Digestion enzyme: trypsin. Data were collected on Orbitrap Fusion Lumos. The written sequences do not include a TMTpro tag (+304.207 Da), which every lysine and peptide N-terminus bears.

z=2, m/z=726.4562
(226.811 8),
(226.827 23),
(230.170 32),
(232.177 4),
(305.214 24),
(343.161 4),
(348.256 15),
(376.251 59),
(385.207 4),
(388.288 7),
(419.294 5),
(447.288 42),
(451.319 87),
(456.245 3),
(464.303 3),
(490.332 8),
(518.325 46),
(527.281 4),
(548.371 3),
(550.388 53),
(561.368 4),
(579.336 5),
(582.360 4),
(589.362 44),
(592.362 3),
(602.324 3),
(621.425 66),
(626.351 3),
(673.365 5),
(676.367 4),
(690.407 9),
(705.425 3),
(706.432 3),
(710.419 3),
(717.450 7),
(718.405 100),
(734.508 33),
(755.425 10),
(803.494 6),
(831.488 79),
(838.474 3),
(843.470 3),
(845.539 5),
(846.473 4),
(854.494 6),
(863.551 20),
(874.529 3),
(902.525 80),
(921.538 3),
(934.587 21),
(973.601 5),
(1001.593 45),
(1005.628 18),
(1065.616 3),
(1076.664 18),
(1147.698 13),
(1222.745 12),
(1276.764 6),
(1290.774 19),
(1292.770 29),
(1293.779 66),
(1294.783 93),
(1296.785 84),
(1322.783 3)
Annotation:
m/z 305.214: intact tag
m/z 343.161: internal AAAE
m/z 348.256: a1
m/z 376.251: b1
m/z 385.207: internal AAEI
m/z 419.294: a2
m/z 447.288: b2
m/z 451.319: y1
m/z 490.332: a3
m/z 518.325: b3
m/z 550.388: y2
m/z 561.368: a4
m/z 589.362: b4
m/z 621.425: y3
m/z 690.407: a5
m/z 717.450: prec-H2O 2+
m/z 718.405: b5
m/z 734.508: y4
m/z 803.494: a6
m/z 831.488: b6
m/z 845.539: y5-H2O
m/z 863.551: y5
m/z 874.529: a7
m/z 902.525: b7
m/z 934.587: y6
m/z 973.601: a8
m/z 1001.593: b8
m/z 1005.628: y7
m/z 1076.664: y8
Best hit: AAAAEIAVK
Probability: 99%
Not ruled out: n/a
Modified residues: only the fixed ones
Chemical formula: C53[13C]14H116N12[15N]4O18
Calculated monoisotopic mass: 1450.9005 Da
Matched intensity: 65%
Cleavages seen: 8 of 8
Precursor neutral mass: 1450.898 Da
Stretches of unproven order: none